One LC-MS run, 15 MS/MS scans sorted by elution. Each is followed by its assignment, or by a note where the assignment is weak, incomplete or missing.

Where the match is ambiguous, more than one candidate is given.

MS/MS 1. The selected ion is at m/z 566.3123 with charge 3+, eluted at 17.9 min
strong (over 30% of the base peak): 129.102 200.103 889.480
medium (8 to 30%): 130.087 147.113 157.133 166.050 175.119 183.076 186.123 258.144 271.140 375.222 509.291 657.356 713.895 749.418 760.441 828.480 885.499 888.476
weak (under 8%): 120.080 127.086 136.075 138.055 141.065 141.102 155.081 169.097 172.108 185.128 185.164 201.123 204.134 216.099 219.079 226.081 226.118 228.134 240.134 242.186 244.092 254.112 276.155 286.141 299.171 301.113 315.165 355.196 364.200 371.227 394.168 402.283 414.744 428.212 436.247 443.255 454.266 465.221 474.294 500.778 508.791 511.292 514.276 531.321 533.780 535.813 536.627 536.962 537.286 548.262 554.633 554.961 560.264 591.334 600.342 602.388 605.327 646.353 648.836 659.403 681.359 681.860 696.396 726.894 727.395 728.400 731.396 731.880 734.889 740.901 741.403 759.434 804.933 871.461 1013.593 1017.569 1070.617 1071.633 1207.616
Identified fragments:
mz,ion
147.113,y1
276.155,y2
375.222,y3
474.294,y4
602.388,y5
828.480,y7
414.744,y7 2+
1013.593,y8
1070.617,y9
535.813,y9 2+
600.342,y10 2+
657.356,y11 2+
713.895,y12 2+
749.418,y13 2+
200.103,b2
271.140,b3
129.102,y1-H2O
130.087,y1-NH3
258.144,y2-H2O
591.334,y10-H2O 2+
648.836,y11-NH3 2+
740.901,y13-NH3 2+
804.933,y14-NH3 2+
183.076,b2-NH3
254.112,b3-NH3
172.108,a2
299.171,int. ALN
301.113,int. NEG
355.196,int. PEK
428.212,int. ALNE
454.266,int. PEKV
741.403,y13-NH3 2+ isotope
Interpretation: AQALNEGK[Carbamidomethyl]PEKVVEK
Estimated probability: 45%
Could also be: AQALNEGKPE[Carbamidomethyl]KVVEK (15%); AQALNEGKPEK[Carbamidomethyl]VVEK (15%); other (25%)
Measured neutral mass: 1695.915 Da

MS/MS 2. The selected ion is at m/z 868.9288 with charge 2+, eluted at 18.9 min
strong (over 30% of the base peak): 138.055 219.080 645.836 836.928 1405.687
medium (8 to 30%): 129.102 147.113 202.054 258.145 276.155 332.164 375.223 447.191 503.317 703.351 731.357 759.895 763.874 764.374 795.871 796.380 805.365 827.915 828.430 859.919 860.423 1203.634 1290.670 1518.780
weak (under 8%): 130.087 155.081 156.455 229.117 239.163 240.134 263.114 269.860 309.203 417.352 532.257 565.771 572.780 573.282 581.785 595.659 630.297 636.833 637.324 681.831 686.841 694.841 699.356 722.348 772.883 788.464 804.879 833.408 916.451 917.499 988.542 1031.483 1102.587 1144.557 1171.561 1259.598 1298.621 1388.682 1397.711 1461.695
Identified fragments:
mz,ion
147.113,y1
276.155,y2
375.223,y3
503.317,y4
788.464,y6
917.499,y7
988.542,y8
1102.587,y9
1203.634,y10
1290.670,y11
645.836,y11 2+
1405.687,y12
703.351,y12 2+
1518.780,y13
759.895,y13 2+
833.408,y14 2+
219.080,b2
332.164,b3
447.191,b4
1461.695,b13
731.357,b13 2+
795.871,b14 2+
129.102,y1-H2O
130.087,y1-NH3
258.145,y2-H2O
636.833,y11-H2O 2+
637.324,y11-NH3 2+
694.841,y12-NH3 2+
155.081,b2-CH4SO
1397.711,b13-CH4SO
722.348,b13-H2O 2+
836.928,p-CH4SO 2+
859.919,p-H2O 2+
860.423,p-NH3 2+
229.117,int. IN[Deamidated]
796.380,b14 2+ isotope
Interpretation: AM[Oxidation]IN[Deamidated]STNAEREKVEK
Estimated probability: 99%
Bonds covered: 13 of 14
Protein match: 5-methyltetrahydrofolate:corrinoid/iron-sulfur protein co-methyltransferase (acsE, Q46389)
Position in protein: 93-107
Measured neutral mass: 1735.843 Da
Residues whose order the peaks leave open: R10-E11

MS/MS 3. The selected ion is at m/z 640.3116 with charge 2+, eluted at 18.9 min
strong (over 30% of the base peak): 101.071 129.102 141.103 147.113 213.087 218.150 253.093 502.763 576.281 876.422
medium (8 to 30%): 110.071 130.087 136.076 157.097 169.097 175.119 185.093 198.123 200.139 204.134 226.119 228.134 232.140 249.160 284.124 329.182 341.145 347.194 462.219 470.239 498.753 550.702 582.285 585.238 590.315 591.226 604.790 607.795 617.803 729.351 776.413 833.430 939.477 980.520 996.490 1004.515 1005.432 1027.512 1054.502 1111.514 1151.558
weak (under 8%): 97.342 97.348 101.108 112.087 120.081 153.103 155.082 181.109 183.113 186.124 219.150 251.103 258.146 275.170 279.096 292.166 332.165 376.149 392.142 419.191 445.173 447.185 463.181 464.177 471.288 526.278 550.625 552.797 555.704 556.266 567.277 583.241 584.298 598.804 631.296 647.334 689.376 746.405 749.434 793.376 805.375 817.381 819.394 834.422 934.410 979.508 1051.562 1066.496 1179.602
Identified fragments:
mz,ion
147.113,y1
218.150,y2
347.194,y3
462.219,y4
647.334,y5
746.405,y6
833.430,y7
996.490,y8
498.753,y8 2+
1111.514,y9
556.266,y9 2+
604.790,y10 2+
169.097,b2
284.124,b3
447.185,b4
129.102,y1-H2O
130.087,y1-NH3
200.139,y2-H2O
329.182,y3-H2O
141.103,a2
419.191,a4
631.296,p-H2O 2+
376.149,int. PDY
463.181,int. PDYS
101.108,imm(K)
136.076,imm(Y)
Interpretation: APDYSVK[Carbamidomethyl]DEAK
Estimated probability: 60%
Could also be: [Carbamidomethyl]-APDYSVKDEAK (5%); other (35%)
Measured neutral mass: 1278.609 Da

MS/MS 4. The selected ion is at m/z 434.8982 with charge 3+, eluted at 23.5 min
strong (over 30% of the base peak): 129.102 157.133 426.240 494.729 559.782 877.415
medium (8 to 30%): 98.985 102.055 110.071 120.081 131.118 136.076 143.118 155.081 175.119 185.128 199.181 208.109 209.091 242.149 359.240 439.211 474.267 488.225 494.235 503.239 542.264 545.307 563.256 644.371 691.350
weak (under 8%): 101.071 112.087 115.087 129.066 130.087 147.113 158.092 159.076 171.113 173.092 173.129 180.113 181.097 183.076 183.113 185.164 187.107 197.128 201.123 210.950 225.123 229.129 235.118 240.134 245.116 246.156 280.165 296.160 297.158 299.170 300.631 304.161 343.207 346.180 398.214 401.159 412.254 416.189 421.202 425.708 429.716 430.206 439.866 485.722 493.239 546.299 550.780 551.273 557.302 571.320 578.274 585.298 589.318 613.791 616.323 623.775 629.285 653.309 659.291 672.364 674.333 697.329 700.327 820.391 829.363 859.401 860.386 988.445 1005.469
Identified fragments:
mz,ion
304.161,y2
563.256,y4
691.350,y5
346.180,y5 2+
820.391,y6
877.415,y7
439.211,y7 2+
1005.469,y8
503.239,y8 2+
559.782,y9 2+
616.323,y10 2+
185.128,b2
488.225,y3-H2O
859.401,y7-H2O
860.386,y7-NH3
430.206,y7-H2O 2+
988.445,y8-NH3
494.235,y8-H2O 2+
494.729,y8-NH3 2+
550.780,y9-H2O 2+
551.273,y9-NH3 2+
157.133,a2
242.149,int. LQ
299.170,int. LQG
412.254,int. LLQG
101.071,imm(Q)
102.055,imm(E)
112.087,imm(R-NH3)
Interpretation: ALLQGEKGW[Oxidation]RE
Estimated probability: 75%
Could also be: other (25%)
Measured neutral mass: 1301.673 Da

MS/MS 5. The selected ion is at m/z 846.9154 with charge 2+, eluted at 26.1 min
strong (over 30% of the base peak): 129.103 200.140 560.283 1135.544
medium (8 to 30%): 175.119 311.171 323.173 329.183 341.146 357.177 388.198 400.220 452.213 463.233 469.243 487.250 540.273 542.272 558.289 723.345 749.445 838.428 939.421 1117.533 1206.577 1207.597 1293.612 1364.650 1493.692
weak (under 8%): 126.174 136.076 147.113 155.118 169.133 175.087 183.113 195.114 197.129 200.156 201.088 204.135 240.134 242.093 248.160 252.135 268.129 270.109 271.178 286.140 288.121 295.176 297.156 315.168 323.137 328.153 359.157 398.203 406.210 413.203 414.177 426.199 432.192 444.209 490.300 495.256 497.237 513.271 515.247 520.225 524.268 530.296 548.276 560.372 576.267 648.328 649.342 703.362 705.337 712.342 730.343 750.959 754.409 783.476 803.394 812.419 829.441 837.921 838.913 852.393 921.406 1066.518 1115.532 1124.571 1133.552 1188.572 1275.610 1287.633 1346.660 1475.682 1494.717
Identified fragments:
mz,ion
147.113,y1
204.135,y2
406.210,y3
463.233,y4
560.283,y5
723.345,y6
852.393,y7
939.421,y8
1135.544,y10
1206.577,y11
1293.612,y12
1364.650,y13
1493.692,y14
200.140,b2
329.183,b3
400.220,b4
487.250,b5
558.289,b6
754.409,b8
1133.552,b11
1287.633,b13
129.103,y1-H2O
388.198,y3-H2O
921.406,y8-H2O
1117.533,y10-H2O
1188.572,y11-H2O
1275.610,y12-H2O
1475.682,y14-H2O
183.113,b2-NH3
311.171,b3-H2O
469.243,b5-H2O
540.273,b6-H2O
1115.532,b11-H2O
530.296,a6
169.133,int. PV-CO
197.129,int. PV
201.088,int. EA
270.109,int. EAS-H2O
288.121,int. EAS
359.157,int. EASA
413.203,int. PVSE
414.177,int. PGW[Oxidation]G
576.267,int. PVSEY
136.076,imm(Y)
Interpretation: AKEASAPVSEYPGW[Oxidation]GK
Estimated probability: 90%
Bonds covered: 13 of 15
Protein match: Corrinoid/iron-sulfur protein small subunit (acsD, Q07341)
Position in protein: 260-275
Measured neutral mass: 1691.816 Da
Residues whose order the peaks leave open: A1-K2, P7-V8

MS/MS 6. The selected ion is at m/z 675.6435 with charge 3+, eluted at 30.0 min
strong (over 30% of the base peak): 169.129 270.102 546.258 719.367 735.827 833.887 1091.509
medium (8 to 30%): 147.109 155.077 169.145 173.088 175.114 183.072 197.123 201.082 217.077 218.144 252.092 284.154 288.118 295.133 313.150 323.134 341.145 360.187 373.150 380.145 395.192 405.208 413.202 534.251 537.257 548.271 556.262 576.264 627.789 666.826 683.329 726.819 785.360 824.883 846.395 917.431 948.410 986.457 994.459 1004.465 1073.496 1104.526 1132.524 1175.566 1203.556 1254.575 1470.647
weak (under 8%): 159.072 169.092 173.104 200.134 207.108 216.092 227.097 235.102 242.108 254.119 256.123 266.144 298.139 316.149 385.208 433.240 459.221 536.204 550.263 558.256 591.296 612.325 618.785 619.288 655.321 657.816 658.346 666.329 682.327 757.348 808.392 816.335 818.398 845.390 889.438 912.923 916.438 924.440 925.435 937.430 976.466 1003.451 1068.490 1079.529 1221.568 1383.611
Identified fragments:
mz,ion
405.208,y3
534.251,y4
719.367,y6
360.187,y6 2+
937.430,y7
994.459,y8
1091.509,y9
546.258,y9 2+
1254.575,y10
627.789,y10 2+
1383.611,y11
1470.647,y12
735.827,y12 2+
785.360,y13 2+
833.887,y14 2+
912.923,y16 2+
288.118,b3
1073.496,y9-H2O
618.785,y10-H2O 2+
726.819,y12-H2O 2+
824.883,y14-H2O 2+
341.145,b4-H2O
298.139,int. VSE-H2O
316.149,int. VSE
373.150,int. PGW[Dioxidation]
380.145,int. SEY
413.202,int. PVSE
576.264,int. PVSEY
619.288,y10-H2O 2+ isotope
Interpretation: EASAPVSEYPGW[Dioxidation]GKETER
Estimated probability: 90%
Bonds covered: 13 of 17
Protein match: Corrinoid/iron-sulfur protein small subunit (acsD, Q07341)
Position in protein: 262-279
Measured neutral mass: 2023.909 Da
Residues whose order the peaks leave open: E1-A2, G13-K14, T16-R18

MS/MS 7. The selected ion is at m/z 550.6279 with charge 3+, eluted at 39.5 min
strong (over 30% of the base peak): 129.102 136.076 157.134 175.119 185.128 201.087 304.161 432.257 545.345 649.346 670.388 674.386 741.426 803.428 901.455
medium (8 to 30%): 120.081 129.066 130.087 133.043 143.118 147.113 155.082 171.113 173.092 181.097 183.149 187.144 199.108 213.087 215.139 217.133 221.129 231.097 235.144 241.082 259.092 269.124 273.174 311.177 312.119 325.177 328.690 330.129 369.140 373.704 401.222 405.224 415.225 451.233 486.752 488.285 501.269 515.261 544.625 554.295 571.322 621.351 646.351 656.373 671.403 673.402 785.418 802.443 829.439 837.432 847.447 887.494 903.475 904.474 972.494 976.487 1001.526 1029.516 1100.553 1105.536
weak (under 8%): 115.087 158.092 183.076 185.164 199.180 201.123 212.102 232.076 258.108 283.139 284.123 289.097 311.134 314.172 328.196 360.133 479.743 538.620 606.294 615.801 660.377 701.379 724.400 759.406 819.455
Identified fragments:
mz,ion
175.119,y1
304.161,y2
432.257,y3
545.345,y4
273.174,y4 2+
674.386,y5
803.428,y6
904.474,y7
1001.526,y8
501.269,y8 2+
701.379,y11 2+
405.224,b3
649.346,b5
325.177,b5 2+
373.704,b6 2+
847.447,b7
976.487,b8
1105.536,b9
158.092,y1-NH3
656.373,y5-H2O
328.690,y5-H2O 2+
785.418,y6-H2O
829.439,b7-H2O
479.743,b8-H2O 2+
221.129,a2
621.351,a5
819.455,a7
544.625,p-H2O 3+
120.081,imm(F)
Interpretation: TFRPFPTEQ[Deamidated]IKER
Estimated probability: 99%
Bonds covered: 10 of 12
Measured neutral mass: 1648.862 Da
Residues whose order the peaks leave open: T1-F2, P4-F5

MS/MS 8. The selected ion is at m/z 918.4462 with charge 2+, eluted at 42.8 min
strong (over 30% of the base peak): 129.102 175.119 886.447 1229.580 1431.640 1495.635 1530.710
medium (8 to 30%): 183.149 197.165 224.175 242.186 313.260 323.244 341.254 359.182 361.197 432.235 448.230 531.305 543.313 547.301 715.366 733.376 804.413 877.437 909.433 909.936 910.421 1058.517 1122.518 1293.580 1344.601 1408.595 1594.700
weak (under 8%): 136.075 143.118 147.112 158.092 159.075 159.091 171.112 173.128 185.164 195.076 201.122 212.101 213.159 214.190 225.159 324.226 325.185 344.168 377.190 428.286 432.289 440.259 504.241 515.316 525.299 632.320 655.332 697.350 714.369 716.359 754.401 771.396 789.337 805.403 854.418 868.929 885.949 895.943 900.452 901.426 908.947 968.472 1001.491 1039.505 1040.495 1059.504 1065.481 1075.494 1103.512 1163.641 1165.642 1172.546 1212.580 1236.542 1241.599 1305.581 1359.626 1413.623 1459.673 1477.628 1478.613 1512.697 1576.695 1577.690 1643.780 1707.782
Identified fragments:
mz,ion
175.119,y1
361.197,y2
432.235,y3
531.305,y4
733.376,y5
804.413,y6
1065.481,y8
1122.518,y9
1236.542,y10
1293.580,y11
1408.595,y12
1495.635,y13
1594.700,y14
1707.782,y15
242.186,b2
341.254,b3
428.286,b4
543.313,b5
714.369,b7
771.396,b8
1103.512,b11
1305.581,b12
158.092,y1-NH3
344.168,y2-NH3
716.359,y5-NH3
1001.491,y8-CH4SO
1058.517,y9-CH4SO
1229.580,y11-CH4SO
1344.601,y12-CH4SO
1431.640,y13-CH4SO
1477.628,y13-H2O
1478.613,y13-NH3
1530.710,y14-CH4SO
1576.695,y14-H2O
1577.690,y14-NH3
789.337,y14-NH3 2+
1643.780,y15-CH4SO
224.175,b2-H2O
225.159,b2-NH3
323.244,b3-H2O
324.226,b3-NH3
525.299,b5-H2O
697.350,b7-NH3
968.472,b10-CH4SO
214.190,a2
313.260,a3
515.316,a5
886.447,p-CH4SO 2+
909.433,p-H2O 2+
909.936,p-NH3 2+
143.118,int. VA-CO
171.112,int. VA
185.164,int. IV-CO
213.159,int. IV
159.091,imm(W)
Interpretation: KIVSDGNGM[Oxidation]NAW[Oxidation]VAWR
Estimated probability: 75%
Could also be: other (25%)
Measured neutral mass: 1834.878 Da

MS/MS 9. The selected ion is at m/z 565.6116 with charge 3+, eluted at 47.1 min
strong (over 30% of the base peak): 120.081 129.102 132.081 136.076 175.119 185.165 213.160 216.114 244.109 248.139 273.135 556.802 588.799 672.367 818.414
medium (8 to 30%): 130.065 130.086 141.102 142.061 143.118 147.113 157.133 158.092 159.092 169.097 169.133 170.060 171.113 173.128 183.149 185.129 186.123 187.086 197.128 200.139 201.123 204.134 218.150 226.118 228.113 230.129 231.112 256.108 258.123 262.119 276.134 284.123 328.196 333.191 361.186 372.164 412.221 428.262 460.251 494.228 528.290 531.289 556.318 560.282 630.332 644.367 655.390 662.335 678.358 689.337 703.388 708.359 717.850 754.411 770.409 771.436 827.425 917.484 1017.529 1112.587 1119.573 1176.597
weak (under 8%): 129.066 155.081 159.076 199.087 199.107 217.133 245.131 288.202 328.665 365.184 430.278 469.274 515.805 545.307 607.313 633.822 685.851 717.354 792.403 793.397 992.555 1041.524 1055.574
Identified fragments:
mz,ion
147.113,y1
218.150,y2
365.184,y3
494.228,y4
607.313,y5
708.359,y6
1176.597,y10
588.799,y10 2+
662.335,y11 2+
244.109,b2
372.164,b3
129.102,y1-H2O
130.086,y1-NH3
200.139,y2-H2O
201.123,y2-NH3
1112.587,y10-CH4SO
556.802,y10-CH4SO 2+
630.332,y11-CH4SO 2+
717.354,y12-H2O 2+
717.850,y12-NH3 2+
216.114,a2
284.123,int. PAD
120.081,imm(F)
159.092,imm(W)
Interpretation: GWQFPADK[Carbamidomethyl]TIEM[Oxidation]AK
Estimated probability: 60%
Could also be: GWQFPAD[Carbamidomethyl]KTIEM[Oxidation]AK (10%); other (30%)
Measured neutral mass: 1693.813 Da

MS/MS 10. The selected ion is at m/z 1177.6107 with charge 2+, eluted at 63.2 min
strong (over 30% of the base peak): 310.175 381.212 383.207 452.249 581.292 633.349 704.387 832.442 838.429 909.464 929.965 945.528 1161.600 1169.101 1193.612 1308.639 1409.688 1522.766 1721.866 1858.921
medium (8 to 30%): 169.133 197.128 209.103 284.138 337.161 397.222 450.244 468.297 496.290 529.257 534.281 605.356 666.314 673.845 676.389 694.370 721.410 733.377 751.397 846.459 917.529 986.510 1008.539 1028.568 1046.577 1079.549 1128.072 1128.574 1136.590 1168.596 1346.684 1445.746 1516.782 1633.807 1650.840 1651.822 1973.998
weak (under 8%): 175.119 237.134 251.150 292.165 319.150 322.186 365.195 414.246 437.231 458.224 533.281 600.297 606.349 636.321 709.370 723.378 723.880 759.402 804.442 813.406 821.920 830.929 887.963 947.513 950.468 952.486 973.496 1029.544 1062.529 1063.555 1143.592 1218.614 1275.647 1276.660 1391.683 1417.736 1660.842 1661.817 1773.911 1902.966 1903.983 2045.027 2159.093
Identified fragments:
mz,ion
310.175,y2
381.212,y3
452.249,y4
581.292,y5
694.370,y6
751.397,y7
838.429,y8
909.464,y9
1008.539,y10
1136.590,y12
1193.612,y13
1308.639,y14
1409.688,y15
1522.766,y16
1650.840,y17
1721.866,y18
1858.921,y19
929.965,y19 2+
986.510,y20 2+
1079.549,y21 2+
1128.072,y22 2+
197.128,b2
383.207,b3
496.290,b4
633.349,b5
704.387,b6
832.442,b7
945.528,b8
1046.577,b9
1161.600,b10
1218.614,b11
1275.647,b12
1346.684,b13
673.845,b13 2+
1445.746,b14
723.378,b14 2+
1516.782,b15
1660.842,b17
830.929,b17 2+
1773.911,b18
1902.966,b19
1973.998,b20
2045.027,b21
292.165,y2-H2O
1391.683,y15-H2O
1633.807,y17-NH3
365.195,b3-H2O
1028.568,b9-H2O
1029.544,b9-NH3
1143.592,b10-H2O
821.920,b17-H2O 2+
169.133,a2
468.297,a4
605.356,a5
676.389,a6
917.529,a8
1168.596,p-H2O 2+
1169.101,p-NH3 2+
209.103,int. HA
251.150,int. IH
284.138,int. PW
322.186,int. IHA
337.161,int. HAQ
397.222,int. PWI
437.231,int. WIH
450.244,int. IHAQ
458.224,int. QITN[Deamidated]
534.281,int. PWIH
733.377,int. PWIHAQ
723.880,b14 2+ isotope
1128.574,y22 2+ isotope
1276.660,b12 isotope
1903.983,b19 isotope
Interpretation: VPWIHAQITN[Deamidated]GGAVASGIEAAYK
Estimated probability: 99%
Bonds covered: 21 of 22
Protein match: Oxalate oxidoreductase subunit beta (Moth_1591, Q2RI42)
Position in protein: 67-89
Measured neutral mass: 2353.207 Da
Residues whose order the peaks leave open: Y22-K23

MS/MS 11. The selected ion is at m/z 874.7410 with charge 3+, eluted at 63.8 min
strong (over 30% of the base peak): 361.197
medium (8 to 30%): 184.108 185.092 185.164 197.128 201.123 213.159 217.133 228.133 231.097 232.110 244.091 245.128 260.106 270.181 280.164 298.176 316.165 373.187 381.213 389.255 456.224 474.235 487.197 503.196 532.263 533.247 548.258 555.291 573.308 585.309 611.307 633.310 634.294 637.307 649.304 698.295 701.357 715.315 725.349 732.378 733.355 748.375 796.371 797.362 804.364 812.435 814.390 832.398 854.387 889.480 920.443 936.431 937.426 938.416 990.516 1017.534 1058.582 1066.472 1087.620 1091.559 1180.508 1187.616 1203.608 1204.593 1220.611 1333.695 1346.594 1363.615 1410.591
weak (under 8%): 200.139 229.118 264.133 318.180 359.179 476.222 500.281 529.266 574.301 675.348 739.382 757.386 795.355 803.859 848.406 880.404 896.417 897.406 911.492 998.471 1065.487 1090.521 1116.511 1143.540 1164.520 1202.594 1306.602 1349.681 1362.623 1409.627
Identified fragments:
mz,ion
361.197,y2
476.222,y3
533.247,y4
634.294,y5
733.355,y6
880.404,y7
937.426,y8
1066.472,y9
1180.508,y10
1410.591,y12
803.859,y14 2+
260.106,b2
832.398,b8
1116.511,y10-CH4SO
1346.594,y12-CH4SO
795.355,y14-NH3 2+
936.431,y17-H2O 2+
487.197,b4-NH3
715.315,b7-H2O
814.390,b8-H2O
998.471,b10-H2O
232.110,a2
280.164,int. TVP-H2O
298.176,int. TVP
316.165,int. PFA
373.187,int. PFAG
381.213,int. VPSP
474.235,int. PFAGT
611.307,int. PSPVTE
804.364,y14 2+ isotope
Interpretation: QMPFAGTVPSPVTENEGM[Oxidation]VTGN[Deamidated]WR
Estimated probability: 98%
Bonds covered: 13 of 23
Measured neutral mass: 2621.201 Da
Residues whose order the peaks leave open: Q1-M2, P3-V8, P9-S10, P11-V12, T13-E14, W23-R24

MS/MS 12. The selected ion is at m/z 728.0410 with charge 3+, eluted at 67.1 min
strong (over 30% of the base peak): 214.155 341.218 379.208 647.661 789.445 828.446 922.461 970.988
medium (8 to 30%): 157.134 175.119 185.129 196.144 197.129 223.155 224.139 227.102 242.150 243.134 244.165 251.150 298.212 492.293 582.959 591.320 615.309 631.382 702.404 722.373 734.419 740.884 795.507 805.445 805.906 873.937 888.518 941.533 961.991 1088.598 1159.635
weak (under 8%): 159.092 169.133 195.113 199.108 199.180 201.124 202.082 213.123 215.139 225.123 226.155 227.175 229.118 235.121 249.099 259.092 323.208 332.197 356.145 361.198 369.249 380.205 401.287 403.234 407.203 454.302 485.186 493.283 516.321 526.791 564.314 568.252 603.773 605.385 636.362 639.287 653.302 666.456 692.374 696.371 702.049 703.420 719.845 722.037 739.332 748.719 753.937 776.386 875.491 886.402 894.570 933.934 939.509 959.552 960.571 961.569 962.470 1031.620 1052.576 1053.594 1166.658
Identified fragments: none made
Interpretation: unidentified
Measured neutral mass: 2181.101 Da

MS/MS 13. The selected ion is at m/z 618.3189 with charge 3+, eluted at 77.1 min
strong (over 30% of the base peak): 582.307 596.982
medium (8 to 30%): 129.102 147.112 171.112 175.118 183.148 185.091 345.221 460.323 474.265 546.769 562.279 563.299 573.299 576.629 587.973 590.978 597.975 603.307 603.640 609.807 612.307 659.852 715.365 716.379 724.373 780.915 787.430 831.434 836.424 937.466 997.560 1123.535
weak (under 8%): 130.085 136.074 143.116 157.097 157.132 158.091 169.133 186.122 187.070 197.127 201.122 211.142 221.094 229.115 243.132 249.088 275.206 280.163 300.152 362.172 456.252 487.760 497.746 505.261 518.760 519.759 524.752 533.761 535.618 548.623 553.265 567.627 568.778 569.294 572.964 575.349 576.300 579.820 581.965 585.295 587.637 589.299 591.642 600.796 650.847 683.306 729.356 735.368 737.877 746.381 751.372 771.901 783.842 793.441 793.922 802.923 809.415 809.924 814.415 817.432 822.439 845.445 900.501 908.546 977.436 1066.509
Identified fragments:
mz,ion
175.118,y1
345.221,y3
474.265,y4
603.307,y5
716.379,y6
787.430,y7
900.501,y8
997.560,y9
746.381,y13 2+
802.923,y14 2+
535.618,y14 3+
249.088,b2
362.172,b3
1066.509,b9
158.091,y1-NH3
456.252,y4-H2O
585.295,y5-H2O
737.877,y13-NH3 2+
793.922,y14-H2O 2+
185.091,b2-CH4SO
221.094,a2
596.982,p-CH4SO 3+
612.307,p-H2O 3+
Interpretation: M[Oxidation]TIELITPIAIEEGLR and a calcium ion in place of two protons (+37.947 Da), position not fixed by the fragments
Estimated probability: 90%
Measured neutral mass: 1851.935 Da

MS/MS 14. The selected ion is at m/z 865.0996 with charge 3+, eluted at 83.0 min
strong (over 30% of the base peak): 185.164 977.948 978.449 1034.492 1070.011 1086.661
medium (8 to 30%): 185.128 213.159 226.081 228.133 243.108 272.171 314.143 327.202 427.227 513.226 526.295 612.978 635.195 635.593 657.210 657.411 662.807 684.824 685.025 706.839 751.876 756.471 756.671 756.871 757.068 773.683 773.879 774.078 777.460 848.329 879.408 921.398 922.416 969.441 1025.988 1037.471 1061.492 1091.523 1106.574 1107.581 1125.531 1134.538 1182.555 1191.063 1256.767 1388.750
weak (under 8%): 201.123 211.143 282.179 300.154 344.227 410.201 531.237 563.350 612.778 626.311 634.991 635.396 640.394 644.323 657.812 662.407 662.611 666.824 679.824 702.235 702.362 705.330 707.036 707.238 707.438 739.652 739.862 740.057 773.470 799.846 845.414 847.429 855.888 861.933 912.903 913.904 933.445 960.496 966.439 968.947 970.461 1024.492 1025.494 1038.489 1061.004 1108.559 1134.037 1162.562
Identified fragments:
mz,ion
705.330,y6
978.449,y8
1091.523,y9
1162.562,y10
977.948,y18 2+
1034.492,y19 2+
1070.011,y20 2+
1134.037,y21 2+
1191.063,y22 2+
213.159,b2
327.202,b3
526.295,b5
848.329,y7-NH3
912.903,y17-NH3 2+
968.947,y18-H2O 2+
969.441,y18-NH3 2+
1025.494,y19-H2O 2+
1025.988,y19-NH3 2+
1061.004,y20-H2O 2+
1061.492,y20-NH3 2+
1125.531,y21-NH3 2+
1182.555,y22-NH3 2+
185.164,a2
228.133,int. AGV
300.154,int. GEL
314.143,int. NQA
427.227,int. LNQA
1134.538,y21 2+ isotope
Interpretation: VLNQAILDGELAGVALIC[Carbamidomethyl]GC[Carbamidomethyl]NNLK plus a calcium ion in place of two protons (+37.947 Da), site not determined
Estimated probability: 40%
Could also be: other (60%)
Measured neutral mass: 2592.277 Da

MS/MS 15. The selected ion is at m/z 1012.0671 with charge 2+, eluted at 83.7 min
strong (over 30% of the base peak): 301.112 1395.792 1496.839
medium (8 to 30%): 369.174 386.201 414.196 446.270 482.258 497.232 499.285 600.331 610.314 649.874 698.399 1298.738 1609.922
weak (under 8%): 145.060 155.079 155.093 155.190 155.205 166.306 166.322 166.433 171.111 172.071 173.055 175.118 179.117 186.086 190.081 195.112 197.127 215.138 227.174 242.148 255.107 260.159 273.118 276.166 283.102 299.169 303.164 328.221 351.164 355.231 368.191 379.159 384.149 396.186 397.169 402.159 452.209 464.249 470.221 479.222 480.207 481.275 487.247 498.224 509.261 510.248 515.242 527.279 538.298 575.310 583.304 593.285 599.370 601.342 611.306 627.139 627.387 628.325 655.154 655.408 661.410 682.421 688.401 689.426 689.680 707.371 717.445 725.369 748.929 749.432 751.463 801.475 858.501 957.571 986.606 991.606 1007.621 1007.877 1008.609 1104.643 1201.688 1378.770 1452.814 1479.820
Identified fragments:
mz,ion
175.118,y1
276.166,y2
446.270,y4
575.310,y5
688.401,y6
801.475,y7
858.501,y8
957.571,y9
1104.643,y10
1201.688,y11
601.342,y11 2+
1298.738,y12
649.874,y12 2+
1395.792,y13
698.399,y13 2+
1496.839,y14
748.929,y14 2+
1609.922,y15
173.055,b2
301.112,b3
414.196,b4
527.279,b5
628.325,b6
1378.770,y13-NH3
1479.820,y14-NH3
283.102,b3-H2O
396.186,b4-H2O
397.169,b4-NH3
510.248,b5-NH3
610.314,b6-H2O
611.306,b6-NH3
707.371,b7-H2O
145.060,a2
273.118,a3
386.201,a4
499.285,a5
600.331,a6
171.111,int. GL
186.086,int. GQ
195.112,int. PP
197.127,int. IT-H2O
215.138,int. IT
227.174,int. LI
242.148,int. QL
299.169,int. GQL
328.221,int. LIT
355.231,int. QLI
538.298,int. PPPFV
627.387,int. PFVGLL
749.432,y14 2+ isotope
Interpretation: N[Deamidated]GQLITPPPFVGLLEGITR
Estimated probability: 85%
Could also be: NGQ[Deamidated]LITPPPFVGLLEGITR (10%)
Bonds covered: 16 of 18
Measured neutral mass: 2022.120 Da
Residues whose order the peaks leave open: N1-G2, G16-I17

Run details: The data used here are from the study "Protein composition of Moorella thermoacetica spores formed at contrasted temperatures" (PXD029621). Taxonomy: Moorella thermoacetica ATCC 39073. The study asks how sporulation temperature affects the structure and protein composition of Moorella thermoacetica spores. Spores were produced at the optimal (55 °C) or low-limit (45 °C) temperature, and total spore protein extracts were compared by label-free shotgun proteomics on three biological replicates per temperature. Protease: trypsin. Peptides were fragmented with HCD and the spectra were recorded on Exactive Plus.